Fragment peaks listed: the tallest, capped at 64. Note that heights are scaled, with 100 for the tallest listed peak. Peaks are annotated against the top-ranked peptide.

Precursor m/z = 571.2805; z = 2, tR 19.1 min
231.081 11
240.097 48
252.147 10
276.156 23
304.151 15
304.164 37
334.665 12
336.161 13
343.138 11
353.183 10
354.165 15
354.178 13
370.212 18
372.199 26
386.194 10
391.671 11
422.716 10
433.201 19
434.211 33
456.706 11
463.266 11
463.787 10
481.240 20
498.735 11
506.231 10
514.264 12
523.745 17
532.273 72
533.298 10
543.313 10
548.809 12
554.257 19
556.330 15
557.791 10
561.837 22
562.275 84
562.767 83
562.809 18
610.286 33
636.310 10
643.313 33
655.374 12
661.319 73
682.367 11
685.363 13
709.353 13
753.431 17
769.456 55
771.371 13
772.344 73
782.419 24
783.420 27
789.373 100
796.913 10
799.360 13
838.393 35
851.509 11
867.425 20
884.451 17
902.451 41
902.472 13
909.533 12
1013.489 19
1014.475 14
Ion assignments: 304.164 -> y2, 532.273 -> y4, 789.373 -> y6, 902.451 -> y7, 240.097 -> b2, 353.183 -> b3, 610.286 -> b5, 838.393 -> b7, 514.264 -> y4-H2O, 643.313 -> y5-NH3, 771.371 -> y6-H2O, 772.344 -> y6-NH3, 884.451 -> y7-H2O, 1013.489 -> y8-NH3, 336.161 -> b3-NH3, 562.275 -> precursor-H2O^2, 562.767 -> precursor-NH3^2
Peptide candidates: {"[Glu->pyro-Glu]-EQLEQEVER": "25%", "[Glu->pyro-Glu]-EQLQEEVER": "10%"}
Two adjacent residues could be the other way round.
Measured neutral mass: 1140.546 Da

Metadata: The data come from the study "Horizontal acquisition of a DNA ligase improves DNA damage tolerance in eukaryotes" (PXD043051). Organism of origin: Adineta vaga. Sample details: material: whole animal soluble protein extract. Protease for the digest: trypsin. Run on timsTOF Pro.